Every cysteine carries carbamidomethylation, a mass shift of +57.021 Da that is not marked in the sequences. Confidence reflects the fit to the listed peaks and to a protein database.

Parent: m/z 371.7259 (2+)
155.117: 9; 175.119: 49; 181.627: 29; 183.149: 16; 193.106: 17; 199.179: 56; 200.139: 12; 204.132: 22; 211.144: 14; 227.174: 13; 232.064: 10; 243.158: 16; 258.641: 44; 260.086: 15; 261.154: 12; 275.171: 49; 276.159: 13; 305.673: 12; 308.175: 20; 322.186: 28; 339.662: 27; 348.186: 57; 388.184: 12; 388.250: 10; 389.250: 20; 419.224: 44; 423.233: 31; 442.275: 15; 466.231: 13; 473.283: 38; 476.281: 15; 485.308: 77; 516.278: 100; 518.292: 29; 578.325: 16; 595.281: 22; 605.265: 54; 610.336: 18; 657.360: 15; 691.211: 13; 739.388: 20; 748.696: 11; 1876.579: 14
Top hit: ILPASGGK
P(correct): 99%
Modifications: none | Elemental formula: C33H59N9O10 | Monoisotopic mass: 741.4385 Da | Precursor mass error: -1.7 ppm | Intensity explained: 32% | Bond coverage: 5 of 7 | Source protein: Lethal(2) giant larvae protein homolog SRO7 (SRO7, Q12038) | Species: Saccharomyces cerevisiae | Measured neutral mass: 741.437 Da
Fragment assignments: 199.179: a2, 204.132: y2, 227.174: b2, 258.641: y6(2+), 261.154: y3, 348.186: y4, 419.224: y5, 516.278: y6, 578.325: b7-H2O

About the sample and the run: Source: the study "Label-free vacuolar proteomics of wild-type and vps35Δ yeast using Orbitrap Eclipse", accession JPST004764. This sample is of Saccharomyces cerevisiae origin. Vacuole isolation from stationary-phase cells; digestion with the Preomics iST kit; label-free DDA on an Orbitrap Eclipse with FAIMS (-45/-65 V); Proteome Discoverer search against UniProt yeast, 1% FDR. Sample details: strain: BY4741; material: isolated vacuoles; genotype: vps35 deletion; time: stationary phase. The digest was prepared with trypsin. Data were collected with HCD fragmentation on Orbitrap Eclipse.